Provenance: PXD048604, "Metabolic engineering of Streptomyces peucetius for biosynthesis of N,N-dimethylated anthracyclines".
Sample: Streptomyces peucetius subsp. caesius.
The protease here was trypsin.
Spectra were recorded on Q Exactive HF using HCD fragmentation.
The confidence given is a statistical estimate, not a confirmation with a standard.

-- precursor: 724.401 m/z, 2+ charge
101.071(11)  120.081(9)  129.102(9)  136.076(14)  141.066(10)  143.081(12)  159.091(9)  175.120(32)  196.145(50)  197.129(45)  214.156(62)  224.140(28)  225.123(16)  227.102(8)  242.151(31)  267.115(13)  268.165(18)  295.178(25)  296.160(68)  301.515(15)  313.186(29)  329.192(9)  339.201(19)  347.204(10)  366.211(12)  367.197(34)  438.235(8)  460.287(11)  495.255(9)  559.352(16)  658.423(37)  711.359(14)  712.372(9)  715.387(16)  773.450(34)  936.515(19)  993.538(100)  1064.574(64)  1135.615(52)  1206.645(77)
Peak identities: 175.12 is y1, 347.20 is y3, 460.29 is y4, 559.35 is y5, 658.42 is y6, 773.45 is y7, 936.52 is y8, 993.54 is y9, 1064.57 is y10, 1135.62 is y11, 1206.65 is y12, 242.15 is b2, 313.19 is b3, 329.19 is y3-18, 224.14 is b2-18, 225.12 is b2-17, 295.18 is b3-18, 296.16 is b3-17, 366.21 is b4-18, 367.20 is b4-17, 438.24 is b5-17, 495.26 is b6-17, 101.07 is a1, 214.16 is a2, 715.39 is p-18^2+, 143.08 is int(AA), 136.08 is immonium Y
ID: QLAAAGYDVVLTAR
Confidence: 99%
Modified residues: none
Elemental formula: C64H106N18O20
Theoretical neutral mass: 1446.7831 Da
Bond coverage: 11 of 13
Order not shown by the fragments: Q1-L2, T12-A13